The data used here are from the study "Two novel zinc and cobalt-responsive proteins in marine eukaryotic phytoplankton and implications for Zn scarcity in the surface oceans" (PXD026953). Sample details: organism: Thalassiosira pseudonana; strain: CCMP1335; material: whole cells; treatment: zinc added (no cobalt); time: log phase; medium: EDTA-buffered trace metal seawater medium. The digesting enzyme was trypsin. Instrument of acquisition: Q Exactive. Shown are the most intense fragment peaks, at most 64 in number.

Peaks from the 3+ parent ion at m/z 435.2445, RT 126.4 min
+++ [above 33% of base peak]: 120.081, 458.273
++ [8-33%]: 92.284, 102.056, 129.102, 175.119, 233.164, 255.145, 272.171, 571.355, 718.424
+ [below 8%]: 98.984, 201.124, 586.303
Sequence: C(+57.02)KPTVFLSVPR
Confidence in the match: 99%
Modified residues: carbamidomethylation on C1
Theoretical neutral mass: 1302.7118 Da
Mass error: -0.1 ppm
Residues whose order the peaks leave open: C1-V5, S8-V9
Matched peaks: immonium F (120.081); y(1) (175.119); TV internal (201.124); y(2)-NH3 (255.145); y(2) (272.171); y(4) (458.273); y(5) (571.355); b(5) (586.303); y(6) (718.424)